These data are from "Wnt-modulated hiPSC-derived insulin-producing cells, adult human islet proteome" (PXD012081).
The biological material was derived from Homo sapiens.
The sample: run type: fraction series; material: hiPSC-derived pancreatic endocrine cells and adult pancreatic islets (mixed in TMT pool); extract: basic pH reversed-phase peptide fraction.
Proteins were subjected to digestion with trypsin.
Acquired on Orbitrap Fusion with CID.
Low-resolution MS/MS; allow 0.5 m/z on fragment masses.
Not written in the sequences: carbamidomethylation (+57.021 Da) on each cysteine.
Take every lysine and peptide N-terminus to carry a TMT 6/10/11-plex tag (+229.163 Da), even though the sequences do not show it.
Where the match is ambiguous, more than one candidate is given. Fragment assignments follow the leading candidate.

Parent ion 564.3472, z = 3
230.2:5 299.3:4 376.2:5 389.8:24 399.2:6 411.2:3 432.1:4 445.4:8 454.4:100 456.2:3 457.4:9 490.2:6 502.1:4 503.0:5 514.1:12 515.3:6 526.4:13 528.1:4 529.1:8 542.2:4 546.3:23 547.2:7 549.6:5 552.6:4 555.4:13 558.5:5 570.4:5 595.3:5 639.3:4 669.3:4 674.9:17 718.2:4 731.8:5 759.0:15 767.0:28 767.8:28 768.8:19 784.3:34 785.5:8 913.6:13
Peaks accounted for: y4^2+ at 389.8, y5-H2O^2+ at 445.4, y5^2+ at 454.4, b2 at 456.2, b6^2+ at 457.4, p-H2O^3+ at 558.5, b3 at 570.4, b4 at 669.3, y9^2+ at 674.9, b9^2+ at 759.0, b5 at 784.3, b5 M+1 at 785.5, b6 at 913.6
Matches:
#1 ILNVDEFVKR, confident
Modified residues: only the fixed ones | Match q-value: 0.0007 | Source protein: Integrator complex subunit 7 (INTS7, Q9NVH2) | Residues: 97-106 | Species: Homo sapiens | Precursor neutral mass: 1690.020 Da